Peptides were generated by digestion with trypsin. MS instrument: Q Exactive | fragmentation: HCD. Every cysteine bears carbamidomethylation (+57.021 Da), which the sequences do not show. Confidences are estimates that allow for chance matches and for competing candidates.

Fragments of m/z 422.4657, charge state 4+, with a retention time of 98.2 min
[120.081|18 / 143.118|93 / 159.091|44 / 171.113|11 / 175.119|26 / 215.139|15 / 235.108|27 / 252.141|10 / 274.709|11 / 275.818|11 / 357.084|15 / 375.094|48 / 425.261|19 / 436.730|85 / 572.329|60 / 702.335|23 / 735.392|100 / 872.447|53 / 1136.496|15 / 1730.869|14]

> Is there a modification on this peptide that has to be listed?
No, there is none to report.

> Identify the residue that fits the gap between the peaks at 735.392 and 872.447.
The gap is 137.055, which matches histidine (H), residue mass 137.059.

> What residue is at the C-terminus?
Arginine, symbol R.

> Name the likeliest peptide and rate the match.
AVIEDTWHYFLHR
P(correct): 0.99

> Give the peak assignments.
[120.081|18 imm F / 143.118|93 a2 / 159.091|44 imm W / 171.113|11 b2 / 175.119|26 y1 / 215.139|15 none / 235.108|27 none / 252.141|10 none / 274.709|11 none / 275.818|11 none / 357.084|15 none / 375.094|48 none / 425.261|19 y3 / 436.730|85 y6++ / 572.329|60 y4 / 702.335|23 none / 735.392|100 y5 / 872.447|53 y6 / 1136.496|15 none / 1730.869|14 none]

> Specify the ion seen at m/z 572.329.
That peak, m/z 572.329, is y4: the last 4 residues (FLHR), charge 1+.

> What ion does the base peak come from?
The signal at m/z 735.392 corresponds to y5, namely the last 5 residues (YFLHR), charge 1+.

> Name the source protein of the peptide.
Methylsterol monooxygenase 1 (Msmo1, Q9CRA4), residues 146 to 158.

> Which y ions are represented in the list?
y1, y3, y4, y5 and y6.